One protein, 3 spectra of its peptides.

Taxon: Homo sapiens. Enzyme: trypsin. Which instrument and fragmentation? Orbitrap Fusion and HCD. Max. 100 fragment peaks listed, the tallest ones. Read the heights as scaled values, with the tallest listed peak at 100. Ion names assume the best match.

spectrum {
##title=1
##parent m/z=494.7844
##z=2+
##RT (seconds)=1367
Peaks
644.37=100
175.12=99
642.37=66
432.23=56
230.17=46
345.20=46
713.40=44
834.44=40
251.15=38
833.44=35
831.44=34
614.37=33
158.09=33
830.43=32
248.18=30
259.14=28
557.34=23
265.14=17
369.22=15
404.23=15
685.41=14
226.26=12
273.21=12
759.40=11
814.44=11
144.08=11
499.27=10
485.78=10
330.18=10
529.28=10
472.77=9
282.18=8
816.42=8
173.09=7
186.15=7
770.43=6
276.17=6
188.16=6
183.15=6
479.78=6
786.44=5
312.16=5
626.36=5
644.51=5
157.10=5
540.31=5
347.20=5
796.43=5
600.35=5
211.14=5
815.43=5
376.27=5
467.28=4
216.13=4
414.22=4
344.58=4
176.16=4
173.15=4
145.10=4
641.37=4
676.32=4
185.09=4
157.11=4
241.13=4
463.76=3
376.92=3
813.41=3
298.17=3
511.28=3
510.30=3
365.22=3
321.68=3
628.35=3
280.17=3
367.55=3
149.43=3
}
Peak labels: 145.10: internal AT-CO | 157.10: internal SP-CO | 157.11: y1-H2O | 158.09: y1-NH3 | 173.09: internal AT | 175.12: y1 | 183.15: internal PL-CO | 185.09: internal SP | 211.14: internal PL | 230.17: tag ion | 259.14: y2-NH3 | 276.17: y2 | 280.17: internal SPL-H2O | 282.18: internal PLA | 298.17: internal SPL | 330.18: y3-NH3 | 345.20: b1 | 347.20: y3 | 404.23: a2 | 414.22: b2-H2O | 432.23: b2 | 485.78: parent-H2O^2 | 529.28: b3 | 540.31: y5-NH3 | 557.34: y5 | 614.37: a4 | 626.36: y6-H2O | 642.37: b4 | 644.37: y6 | 685.41: a5 | 713.40: b5 | 796.43: b6-H2O
Possible identities: {"[TMT6plex]-DSPLATR": "99%"}

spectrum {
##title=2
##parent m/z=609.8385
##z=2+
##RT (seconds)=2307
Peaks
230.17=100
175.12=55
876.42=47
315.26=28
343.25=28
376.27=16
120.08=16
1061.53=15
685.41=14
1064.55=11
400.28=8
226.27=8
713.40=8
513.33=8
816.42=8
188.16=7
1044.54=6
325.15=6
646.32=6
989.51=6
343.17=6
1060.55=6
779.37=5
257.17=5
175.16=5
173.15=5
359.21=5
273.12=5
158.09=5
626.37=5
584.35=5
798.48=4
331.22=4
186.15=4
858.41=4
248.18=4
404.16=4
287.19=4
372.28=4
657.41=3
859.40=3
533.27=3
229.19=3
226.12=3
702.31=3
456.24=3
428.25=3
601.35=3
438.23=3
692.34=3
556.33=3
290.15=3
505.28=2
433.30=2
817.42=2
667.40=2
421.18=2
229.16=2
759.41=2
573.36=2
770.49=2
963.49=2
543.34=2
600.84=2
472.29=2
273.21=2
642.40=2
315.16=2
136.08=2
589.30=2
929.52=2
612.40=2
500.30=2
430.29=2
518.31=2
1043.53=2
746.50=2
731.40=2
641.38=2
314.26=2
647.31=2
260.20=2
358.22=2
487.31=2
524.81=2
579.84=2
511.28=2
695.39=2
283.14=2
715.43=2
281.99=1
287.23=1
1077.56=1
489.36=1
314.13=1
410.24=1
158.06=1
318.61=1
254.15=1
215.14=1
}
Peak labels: 158.09: y1-NH3 | 175.12: y1 | 230.17: tag ion | 273.12: y2-NH3 | 290.15: y2 | 315.26: a1 | 343.25: b1 | 404.16: y3-NH3 | 421.18: y3 | 456.24: internal PSGTI | 584.35: b4 | 600.84: parent-H2O^2 | 601.35: parent-H2O^2 isotope | 657.41: a5 | 667.40: b5-H2O | 685.41: b5 | 692.34: y6 | 770.49: a6 | 779.37: y7 | 798.48: b6 | 858.41: y8-H2O | 859.40: y8-NH3 | 876.42: y8 | 929.52: b7 | 1044.54: b8
Possible identities: {"[TMT6plex]-LPSGTIMDR": "99%"}

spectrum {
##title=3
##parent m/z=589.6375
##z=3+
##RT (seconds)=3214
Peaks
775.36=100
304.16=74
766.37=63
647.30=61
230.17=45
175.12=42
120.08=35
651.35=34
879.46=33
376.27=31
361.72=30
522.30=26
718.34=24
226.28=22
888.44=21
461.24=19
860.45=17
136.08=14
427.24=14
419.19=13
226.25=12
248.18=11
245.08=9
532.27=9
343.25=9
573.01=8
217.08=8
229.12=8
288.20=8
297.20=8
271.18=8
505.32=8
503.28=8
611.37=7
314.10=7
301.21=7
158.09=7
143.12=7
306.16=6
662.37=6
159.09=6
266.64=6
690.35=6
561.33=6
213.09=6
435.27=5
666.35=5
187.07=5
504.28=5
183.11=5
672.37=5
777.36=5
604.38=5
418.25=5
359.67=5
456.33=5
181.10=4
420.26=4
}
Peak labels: 120.08: imm F | 158.09: y1-NH3 | 175.12: y1 | 187.07: internal AD | 217.08: internal ES | 229.12: internal LD | 230.17: tag ion | 245.08: internal DE | 271.18: y2-NH3 | 288.20: y2 | 301.21: b1 | 418.25: y3-NH3 | 435.27: y3 | 461.24: b2 | 504.28: a3 | 522.30: y4 | 532.27: b3 | 647.30: b4 | 651.35: y5 | 690.35: a5 | 718.34: b5 | 766.37: y6 | 775.36: b6 | 860.45: a7 | 879.46: y7 | 888.44: b7
Possible identities: {"[TMT6plex]-AC[Carbamidomethyl]ADAGLLDESFLR": "99%"}

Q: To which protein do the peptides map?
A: Ubiquitin conjugation factor E4 B (UBE4B, O95155).

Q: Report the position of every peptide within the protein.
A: DSPLATR (802-808), ACADAGLLDESFLR (828-841), LPSGTIMDR (1247-1255).

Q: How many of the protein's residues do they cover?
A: The peptides cover 30 of the 1302 residues, i.e. 2%.